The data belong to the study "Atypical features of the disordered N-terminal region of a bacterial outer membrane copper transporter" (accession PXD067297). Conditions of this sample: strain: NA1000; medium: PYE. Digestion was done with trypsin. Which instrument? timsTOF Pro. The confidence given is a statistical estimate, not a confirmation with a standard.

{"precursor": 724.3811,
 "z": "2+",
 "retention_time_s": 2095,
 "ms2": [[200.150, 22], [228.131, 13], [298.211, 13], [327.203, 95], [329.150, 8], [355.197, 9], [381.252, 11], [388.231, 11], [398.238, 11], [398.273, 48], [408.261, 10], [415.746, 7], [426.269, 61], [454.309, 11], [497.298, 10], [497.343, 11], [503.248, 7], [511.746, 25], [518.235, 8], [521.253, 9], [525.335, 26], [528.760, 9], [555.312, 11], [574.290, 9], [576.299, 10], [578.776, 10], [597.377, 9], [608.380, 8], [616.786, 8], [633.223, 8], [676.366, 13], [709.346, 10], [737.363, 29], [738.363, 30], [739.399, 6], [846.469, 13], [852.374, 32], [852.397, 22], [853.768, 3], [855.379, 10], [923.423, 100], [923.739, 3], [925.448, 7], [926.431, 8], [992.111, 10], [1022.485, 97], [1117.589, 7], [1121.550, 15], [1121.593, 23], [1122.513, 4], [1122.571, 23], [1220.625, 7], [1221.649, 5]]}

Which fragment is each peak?
b3+ at 228.131 | int(VVV) at 298.211 | b4+ at 327.203 | y3+ at 388.231 | a5+ at 398.273 | b5-H2O+ at 408.261 | b5+ at 426.269 | a6+ at 497.343 | y4+ at 503.248 | y9++ at 511.746 | b6+ at 525.335 | y5+ at 574.290 | y6+ at 737.363 | y7+ at 852.374 | y8+ at 923.423 | y9+ at 1022.485 | y10+ at 1121.550 | y11+ at 1220.625

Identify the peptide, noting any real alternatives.
GAVVVVADYADNVR [0.99]